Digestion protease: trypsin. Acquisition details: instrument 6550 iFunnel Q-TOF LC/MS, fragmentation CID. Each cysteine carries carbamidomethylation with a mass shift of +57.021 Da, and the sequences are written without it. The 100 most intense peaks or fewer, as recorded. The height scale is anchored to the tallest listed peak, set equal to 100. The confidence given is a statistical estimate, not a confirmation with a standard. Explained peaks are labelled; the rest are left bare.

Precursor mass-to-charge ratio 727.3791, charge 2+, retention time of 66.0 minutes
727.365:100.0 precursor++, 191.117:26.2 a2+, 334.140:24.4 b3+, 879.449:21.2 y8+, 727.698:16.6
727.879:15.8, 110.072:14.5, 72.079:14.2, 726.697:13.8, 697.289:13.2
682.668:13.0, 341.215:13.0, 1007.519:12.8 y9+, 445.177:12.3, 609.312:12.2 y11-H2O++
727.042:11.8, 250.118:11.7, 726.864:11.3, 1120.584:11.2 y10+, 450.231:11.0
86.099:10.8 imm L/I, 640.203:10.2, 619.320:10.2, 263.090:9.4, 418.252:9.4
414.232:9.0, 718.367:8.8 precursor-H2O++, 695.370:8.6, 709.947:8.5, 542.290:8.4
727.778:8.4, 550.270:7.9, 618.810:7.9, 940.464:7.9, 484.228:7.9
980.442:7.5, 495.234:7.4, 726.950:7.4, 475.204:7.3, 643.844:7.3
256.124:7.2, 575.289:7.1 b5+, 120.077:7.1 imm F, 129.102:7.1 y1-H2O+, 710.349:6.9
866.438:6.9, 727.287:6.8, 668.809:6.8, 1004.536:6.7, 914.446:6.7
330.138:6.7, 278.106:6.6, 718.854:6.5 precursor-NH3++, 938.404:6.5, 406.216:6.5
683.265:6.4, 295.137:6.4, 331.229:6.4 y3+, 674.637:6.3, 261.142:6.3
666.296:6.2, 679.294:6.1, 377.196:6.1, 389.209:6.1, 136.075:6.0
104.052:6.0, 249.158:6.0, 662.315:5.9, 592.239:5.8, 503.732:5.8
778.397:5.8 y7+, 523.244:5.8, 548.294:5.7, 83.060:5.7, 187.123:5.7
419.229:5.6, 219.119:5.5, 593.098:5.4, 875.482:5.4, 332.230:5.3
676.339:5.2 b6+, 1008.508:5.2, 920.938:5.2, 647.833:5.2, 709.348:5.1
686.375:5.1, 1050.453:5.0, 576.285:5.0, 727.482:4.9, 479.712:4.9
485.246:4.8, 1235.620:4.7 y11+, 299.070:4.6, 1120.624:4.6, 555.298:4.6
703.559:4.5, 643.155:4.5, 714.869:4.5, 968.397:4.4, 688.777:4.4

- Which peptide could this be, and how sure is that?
    AFDLQTSSWSALK, highly likely

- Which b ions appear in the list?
  b3, b5 and b6.